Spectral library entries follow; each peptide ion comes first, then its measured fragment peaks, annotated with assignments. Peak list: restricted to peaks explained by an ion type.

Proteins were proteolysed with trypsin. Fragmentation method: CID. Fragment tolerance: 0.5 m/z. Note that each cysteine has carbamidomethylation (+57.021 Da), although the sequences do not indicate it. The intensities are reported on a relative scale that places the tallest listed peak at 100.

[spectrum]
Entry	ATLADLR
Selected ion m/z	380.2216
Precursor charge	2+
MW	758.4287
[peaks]
145.11;7% = a2+
157.09;4% = y1-H2O+
173.12;16% = b2+
175.14;2% = y1+
286.25;3% = b3+
288.27;27% = y2+
294.27;26% = y5++
403.30;21% = y3+
404.43;1% = y3+ isotope
454.28;16% = b5-H2O+
472.31;6% = b5+
474.28;67% = y4+
475.24;3% = y4+ isotope
587.36;100% = y5+
588.37;6% = y5+ isotope
Confidence: near certain

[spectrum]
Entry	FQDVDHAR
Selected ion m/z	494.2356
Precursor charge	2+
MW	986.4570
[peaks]
175.15;10% = y1+
246.21;4% = y2+
259.19;10% = b2-NH3+
276.22;18% = b2+
490.28;16% = b4+
491.32;4% = b4+ isotope
498.31;14% = y4+
597.34;29% = y5+
598.34;6% = y5+ isotope
605.29;3% = b5+
694.42;5% = y6-H2O+
712.39;100% = y6+
713.40;24% = y6+ isotope
840.47;5% = y7+
Confidence: near certain